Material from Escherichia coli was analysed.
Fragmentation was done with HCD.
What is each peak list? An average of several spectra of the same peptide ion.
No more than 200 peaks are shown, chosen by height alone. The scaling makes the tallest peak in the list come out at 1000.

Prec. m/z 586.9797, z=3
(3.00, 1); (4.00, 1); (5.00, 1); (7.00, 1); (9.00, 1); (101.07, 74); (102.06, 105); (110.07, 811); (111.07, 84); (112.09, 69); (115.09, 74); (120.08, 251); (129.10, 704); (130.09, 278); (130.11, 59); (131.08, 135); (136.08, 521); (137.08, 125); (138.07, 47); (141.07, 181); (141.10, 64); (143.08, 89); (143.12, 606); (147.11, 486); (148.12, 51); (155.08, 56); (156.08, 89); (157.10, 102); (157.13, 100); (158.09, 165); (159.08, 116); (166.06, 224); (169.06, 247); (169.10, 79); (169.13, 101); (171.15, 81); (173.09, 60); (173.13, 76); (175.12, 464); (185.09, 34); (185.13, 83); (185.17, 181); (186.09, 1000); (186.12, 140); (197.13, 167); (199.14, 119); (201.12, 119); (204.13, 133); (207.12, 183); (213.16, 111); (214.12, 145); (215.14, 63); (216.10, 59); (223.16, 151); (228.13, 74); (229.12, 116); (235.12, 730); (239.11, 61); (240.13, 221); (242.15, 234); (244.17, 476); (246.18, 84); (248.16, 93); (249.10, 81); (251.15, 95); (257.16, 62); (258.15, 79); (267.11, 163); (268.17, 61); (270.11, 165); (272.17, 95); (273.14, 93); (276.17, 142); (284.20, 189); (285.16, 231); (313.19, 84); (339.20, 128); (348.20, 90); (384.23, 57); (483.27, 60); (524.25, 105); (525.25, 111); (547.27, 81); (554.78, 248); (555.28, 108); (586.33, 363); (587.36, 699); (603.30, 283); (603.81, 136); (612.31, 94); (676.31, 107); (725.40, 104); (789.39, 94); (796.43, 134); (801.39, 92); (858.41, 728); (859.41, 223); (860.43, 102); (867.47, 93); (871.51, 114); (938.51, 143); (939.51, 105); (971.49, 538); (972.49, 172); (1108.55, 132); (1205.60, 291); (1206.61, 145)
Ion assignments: 175.12 is y1 +R; 276.17 is y2 +T; 801.39 is y7; 858.41 is y8 +G; 971.49 is y9 +I; 1108.55 is y10 +H; 554.78 is y10²⁺; 1205.60 is y11 +P; 603.30 is y11²⁺; 186.09 is b2 +AN; 285.16 is b3 +V; 384.23 is b4 +V; 525.25 is y4-NH3; 169.06 is b2-NH3; 158.09 is a2; 257.16 is a3; 216.10 is internal GSA; 240.13 is internal IGS-H2O; 258.15 is internal IGS; 268.17 is internal AVP; 313.19 is internal NVV; 348.20 is internal PHI; 102.06 is Imm-E; 110.07 is Imm-H; 112.09 is Imm-R-NH3; 111.07 is Imm-H M+1; 555.28 is y10²⁺ M+1; 603.81 is y11²⁺ M+1; 859.41 is y8 M+1; 972.49 is y9 M+1; 1206.61 is y11 M+1
Candidate peptides:
1) ANVVAVPHIGSATHETR: firm
Modified residues: none
Elemental formula: C75H123N25O24
From protein: Glyoxylate/hydroxypyruvate reductase B (ghrB, P37666)
Location: 278-294
Organism: Escherichia coli
Order not shown by the fragments: A1-N2, A5-V6, S11-E15